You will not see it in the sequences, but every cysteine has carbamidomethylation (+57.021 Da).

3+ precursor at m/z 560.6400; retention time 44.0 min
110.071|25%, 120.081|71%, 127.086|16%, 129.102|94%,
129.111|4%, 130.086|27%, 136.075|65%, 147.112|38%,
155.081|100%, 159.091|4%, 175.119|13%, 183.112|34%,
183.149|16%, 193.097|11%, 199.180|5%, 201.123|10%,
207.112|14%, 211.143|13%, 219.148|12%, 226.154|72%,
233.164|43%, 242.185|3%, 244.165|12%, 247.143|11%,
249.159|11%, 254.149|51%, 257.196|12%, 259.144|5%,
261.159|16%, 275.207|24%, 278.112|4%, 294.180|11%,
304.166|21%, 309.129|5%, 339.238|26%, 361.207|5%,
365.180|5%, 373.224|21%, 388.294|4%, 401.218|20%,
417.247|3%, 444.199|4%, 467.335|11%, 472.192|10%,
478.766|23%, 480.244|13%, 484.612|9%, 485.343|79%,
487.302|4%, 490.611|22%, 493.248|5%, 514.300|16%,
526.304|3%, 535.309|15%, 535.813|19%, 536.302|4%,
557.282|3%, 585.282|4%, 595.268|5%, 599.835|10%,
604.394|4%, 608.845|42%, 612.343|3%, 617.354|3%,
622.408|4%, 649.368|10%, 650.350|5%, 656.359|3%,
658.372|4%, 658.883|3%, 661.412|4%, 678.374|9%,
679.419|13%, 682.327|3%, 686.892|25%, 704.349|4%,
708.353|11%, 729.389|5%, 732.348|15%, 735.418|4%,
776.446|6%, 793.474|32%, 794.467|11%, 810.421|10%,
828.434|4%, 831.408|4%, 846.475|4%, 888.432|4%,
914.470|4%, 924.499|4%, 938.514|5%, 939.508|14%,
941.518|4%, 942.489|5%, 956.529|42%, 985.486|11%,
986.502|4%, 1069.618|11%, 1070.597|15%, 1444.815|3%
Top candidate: [Gln->pyro-Glu]-QVPGVFLYNGHPIKQ
Conf.: very low, 35%
Observed mass: 1678.898 Da
What each peak is:
* 120.08 = immonium F
* 136.08 = immonium Y
* 183.11 = a2
* 110.07 = immonium H
* 193.10 = b2-H2O
* 365.18 = b4
* 658.37 = y11++

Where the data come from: Taxonomy: Homo sapiens. Fragment ions were generated by HCD.